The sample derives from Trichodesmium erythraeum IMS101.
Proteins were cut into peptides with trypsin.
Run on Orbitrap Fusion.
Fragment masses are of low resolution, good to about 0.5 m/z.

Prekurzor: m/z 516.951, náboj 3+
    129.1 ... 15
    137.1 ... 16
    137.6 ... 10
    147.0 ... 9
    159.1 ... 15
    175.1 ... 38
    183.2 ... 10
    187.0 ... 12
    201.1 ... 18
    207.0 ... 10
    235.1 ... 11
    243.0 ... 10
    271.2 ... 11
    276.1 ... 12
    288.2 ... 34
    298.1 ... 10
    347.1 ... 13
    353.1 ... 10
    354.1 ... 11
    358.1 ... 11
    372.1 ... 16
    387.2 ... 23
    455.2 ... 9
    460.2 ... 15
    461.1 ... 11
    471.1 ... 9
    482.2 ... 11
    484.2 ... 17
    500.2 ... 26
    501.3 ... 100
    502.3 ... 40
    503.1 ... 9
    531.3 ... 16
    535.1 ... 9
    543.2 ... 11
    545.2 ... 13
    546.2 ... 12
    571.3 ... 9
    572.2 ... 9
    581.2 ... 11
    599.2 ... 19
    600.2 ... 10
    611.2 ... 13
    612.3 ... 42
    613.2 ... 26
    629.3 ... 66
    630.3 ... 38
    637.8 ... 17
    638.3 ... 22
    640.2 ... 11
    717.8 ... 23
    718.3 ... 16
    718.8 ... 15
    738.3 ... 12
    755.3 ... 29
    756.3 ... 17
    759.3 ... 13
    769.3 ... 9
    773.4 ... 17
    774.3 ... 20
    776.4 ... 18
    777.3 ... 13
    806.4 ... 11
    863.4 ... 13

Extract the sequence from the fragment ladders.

Precursor: m/z 516.951; charge: 3+; neutral mass: 1547.831 Da.

From the C-terminus, the y series, with water plus one proton (19.018) as its origin:
y1 175.1: +156.1 = R
y2 288.2: +113.1 = L/I
y3 387.2: +99.0 = V
y4 501.3: +114.1 = N
y5 629.3: +128.0 = K/Q
y6 776.4: +147.1 = F
y7 863.4: +87.0 = S
Interval from the last y ion to the full peptide (MH+): 685.4 = an unresolved gap

b series, N-terminal end first, starting from the mass of a proton (1.007):
b? 500.2: +499.2 = an unresolved gap
b? 599.2: +99.0 = V
b? 773.4: +174.2 = maybe S + S

The complement of y 863.4 lies 87.2 from b 599.2: S

From these steps alone: [499.2]VSSF(K/Q)NVLR. Each L may be isoleucine.

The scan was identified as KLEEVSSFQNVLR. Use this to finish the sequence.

KLEE weighs 499.264, for the gap of 499.2.
The whole peptide comes to 1547.831 Da, against 1547.831 measured.

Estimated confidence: 0.99
Annotated peaks: [(175.1, "y1"), (271.2, "y2-NH3"), (288.2, "y2"), (387.2, "y3"), (482.2, "b4-H2O"), (484.2, "y4-NH3"), (500.2, "b4"), (501.3, "y4"), (502.3, "y4 13C"), (571.3, "a5"), (599.2, "b5"), (600.2, "b5 13C"), (612.3, "y5-NH3"), (629.3, "y5"), (755.3, "b7-H2O"), (756.3, "b7-H2O 13C"), (773.4, "b7"), (776.4, "y6"), (863.4, "y7")]